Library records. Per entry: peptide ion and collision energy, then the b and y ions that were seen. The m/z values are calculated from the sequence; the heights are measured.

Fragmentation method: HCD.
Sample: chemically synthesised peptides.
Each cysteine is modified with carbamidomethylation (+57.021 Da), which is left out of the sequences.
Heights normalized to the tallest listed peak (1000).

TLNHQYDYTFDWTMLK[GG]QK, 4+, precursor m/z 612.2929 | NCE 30
147.113: 160 y1 | 215.139: 310 b2 | 275.171: 220 y2 | 315.700: 90 y4 2+ | 379.185: 40 b6 2+ | 381.221: 80 y5 2+
431.744: 90 y6 2+ | 436.698: 230 b7 2+ | 466.241: 80 b4 | 517.309: 780 y3 | 518.230: 90 b8 2+ | 524.784: 80 y7 2+
568.754: 240 b9 2+ | 582.297: 80 y8 2+ | 594.299: 170 b5 | 630.393: 990 y4 | 699.802: 210 b11 2+ | 706.356: 40 y10 2+
757.363: 190 b6 | 761.434: 1000 y5 | 843.365: 50 b13 2+ | 862.482: 680 y6 | 872.390: 440 b7 | 1035.453: 280 b8
1048.561: 180 y7 | 1136.501: 170 b9 | 1163.588: 180 y8 | 1398.596: 160 b11

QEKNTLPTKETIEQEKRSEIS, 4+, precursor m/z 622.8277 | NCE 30
106.050: 428 y1 | 360.206: 143 y6 2+ | 488.757: 143 y8 2+ | 585.312: 428 b10 2+ | 591.310: 143 y5 | 592.311: 857 y15 3+
601.294: 428 b5 | 609.820: 1000 y10 2+ | 635.836: 143 b11 2+ | 660.344: 286 y11 2+ | 714.378: 428 b6 | 719.405: 286 y6
724.865: 571 y12 2+ | 756.899: 143 b13 2+ | 757.392: 571 b19 3+ | 788.912: 286 y13 2+ | 795.087: 286 b20 3+ | 839.436: 286 y14 2+
848.447: 143 y7 | 887.963: 714 y15 2+

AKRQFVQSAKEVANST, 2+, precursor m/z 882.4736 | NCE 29
200.139: 50 b2 | 207.098: 60 y2 | 321.140: 60 y3 | 356.240: 110 b3 | 392.178: 70 y4 | 484.299: 70 b4
491.246: 100 y5 | 508.785: 70 b9 2+ | 572.833: 250 b10 2+ | 631.367: 70 b5 | 637.354: 830 b11 2+ | 686.888: 1000 b12 2+
722.407: 850 b13 2+ | 730.436: 290 b6 | 748.384: 150 y7 | 779.428: 590 b14 2+ | 782.908: 80 y14 2+ | 819.421: 60 y8
822.944: 570 b15 2+ | 858.494: 320 b7 | 906.453: 60 y9 | 945.526: 110 b8 | 1016.564: 370 b9 | 1144.659: 360 b10
1273.701: 280 b11 | 1372.770: 120 b12 | 1443.807: 70 b13